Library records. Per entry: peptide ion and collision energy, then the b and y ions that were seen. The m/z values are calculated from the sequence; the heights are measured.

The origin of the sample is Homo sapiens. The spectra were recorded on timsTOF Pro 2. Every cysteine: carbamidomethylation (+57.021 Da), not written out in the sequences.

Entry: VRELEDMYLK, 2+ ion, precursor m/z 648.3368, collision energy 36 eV
260.1969	100 (y2)
423.2602	46 (y3)
554.3007	25 (y4)
669.3276	11 (y5)
742.3730	42 (b6)
873.4135	36 (b7)
1036.4768	58 (b8)
1040.4968	36 (y8)

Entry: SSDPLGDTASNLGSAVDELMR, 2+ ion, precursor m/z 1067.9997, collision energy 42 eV
419.2435	55 (y3)
500.2351	61 (b5)
557.2566	100 (b6)
663.3130	66 (y5)
672.2835	84 (b7)
762.3815	68 (y6)
833.4186	92 (y7)
844.3683	79 (b9)
920.4506	44 (y8)
931.4003	29 (b10)
977.4720	58 (y9)
1090.5562	12 (y10)
1158.5273	44 (b12)
1204.5990	30 (y11)
1215.5488	62 (b13)
1373.6179	45 (b15)
1578.7428	40 (y15)
1635.7643	68 (y16)

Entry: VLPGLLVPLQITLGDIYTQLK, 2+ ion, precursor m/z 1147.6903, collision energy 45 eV
367.2340	57 (b4)
480.3181	62 (b5)
593.4021	41 (b6)
692.4705	63 (b7)
789.5233	43 (b8)
902.6074	81 (b9)
937.4989	100 (y8)
1030.6659	47 (b10)
1151.6306	21 (y10)
1244.7977	59 (b12)
1602.9102	11 (y14)

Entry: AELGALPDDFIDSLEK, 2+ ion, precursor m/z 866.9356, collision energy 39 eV
276.1554	12 (y2)
314.1711	65 (b3)
371.1925	24 (b4)
442.2296	69 (b5)
476.2715	15 (y4)
555.3137	100 (b6)
591.2985	21 (y5)
704.3825	8 (y6)
767.3934	38 (b8)
851.4509	42 (y7)
966.4778	20 (y8)
1029.4888	9 (b10)
1081.5048	28 (y9)
1178.5576	66 (y10)
1291.6416	19 (y11)
1362.6787	16 (y12)
1419.7002	16 (y13)
1532.7843	14 (y14)

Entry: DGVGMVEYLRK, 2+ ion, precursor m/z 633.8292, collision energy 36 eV
303.2139	39 (y2)
329.1456	49 (b4)
416.2980	49 (y3)
460.1860	11 (b5)
579.3613	27 (y4)
708.4039	100 (y5)
807.4723	31 (y6)
938.5128	45 (y7)
995.5342	75 (y8)
1094.6027	15 (y9)

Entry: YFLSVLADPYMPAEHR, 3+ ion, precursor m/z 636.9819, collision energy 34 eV
311.1390	19 (b2)
424.2231	18 (b3)
441.2205	18 (y3)
500.7371	43 (y8^2)
512.2576	39 (y4)
609.3104	100 (y5)
610.3235	36 (b5)
723.4076	58 (b6)
740.3508	18 (y6)
743.3614	59 (y13^2)
799.9034	46 (y14^2)
903.4141	15 (y7)
1000.4669	30 (y8)
1115.4939	15 (y9)

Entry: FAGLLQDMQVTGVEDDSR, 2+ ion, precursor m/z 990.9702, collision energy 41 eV
219.1128	43 (b2)
262.1510	55 (y2)
276.1343	48 (b3)
377.1779	29 (y3)
389.2183	50 (b4)
492.2049	54 (y4)
502.3024	100 (b5)
621.2474	24 (y5)
630.3610	30 (b6)
720.3159	28 (y6)
745.3879	31 (b7)
777.3373	43 (y7)
876.4284	45 (b8)
878.3850	32 (y8)
977.4534	32 (y9)
1004.4870	26 (b9)
1103.5554	6 (b10)
1105.5120	19 (y10)
1204.6030	27 (b11)
1236.5525	20 (y11)
1351.5795	32 (y12)
1360.6930	6 (b13)
1479.6381	17 (y13)

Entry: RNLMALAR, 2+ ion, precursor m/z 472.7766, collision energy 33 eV
384.2354	73 (b3)
430.2773	100 (y4)
515.2759	88 (b4)
561.3177	49 (y5)
586.3130	70 (b5)
674.4018	43 (y6)
699.3970	47 (b6)
770.4341	76 (b7)
788.4447	54 (y7)

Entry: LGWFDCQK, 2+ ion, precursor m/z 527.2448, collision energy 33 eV
275.1714	58 (y2)
435.2020	77 (y3)
550.2290	65 (y4)
697.2974	100 (y5)
883.3767	69 (y6)
940.3982	64 (y7)

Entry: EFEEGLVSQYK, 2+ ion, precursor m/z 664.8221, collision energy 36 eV
277.1183	100 (b2)
406.1609	39 (b3)
438.2347	58 (y3)
525.2667	23 (y4)
624.3351	44 (y5)
737.4192	30 (y6)
794.4407	20 (y7)
923.4833	46 (y8)
1052.5259	9 (y9)

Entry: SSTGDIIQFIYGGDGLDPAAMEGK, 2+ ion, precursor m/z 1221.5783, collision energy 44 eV
333.1768	74 (y3)
448.1674	22 (b5)
464.2173	100 (y4)
561.2515	38 (b6)
818.3713	58 (y8)
988.4768	47 (y10)

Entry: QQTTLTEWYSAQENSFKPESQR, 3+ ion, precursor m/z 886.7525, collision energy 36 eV
358.1721	42 (b3)
489.7538	49 (y8^2)
546.7753	40 (y9^2)
754.3604	72 (y13^2)
802.3941	100 (b7)
835.8921	32 (y14^2)
928.9318	55 (y15^2)
988.4734	40 (b8)
993.4531	34 (y16^2)
1043.9769	69 (y17^2)
1100.5189	28 (y18^2)
1151.0427	68 (y19^2)
1151.5367	29 (b9)
1201.5665	71 (y20^2)

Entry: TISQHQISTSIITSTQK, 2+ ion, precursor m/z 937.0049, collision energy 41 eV
376.2191	75 (y3)
564.2988	88 (y5)
567.2885	71 (b5)
677.3828	81 (y6)
695.3471	90 (b6)
790.4669	42 (y7)
808.4312	76 (b7)
877.4989	100 (y8)
895.4632	61 (b8)
978.5466	25 (y9)
1083.5430	67 (b10)
1178.6627	56 (y11)
1196.6270	86 (b11)
1306.7213	14 (y12)

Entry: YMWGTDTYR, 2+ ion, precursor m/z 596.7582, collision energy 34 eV
338.1823	40 (y2)
439.2299	70 (y3)
554.2569	49 (y4)
655.3046	100 (y5)
712.3260	64 (y6)
898.4053	86 (y7)
1029.4458	59 (y8)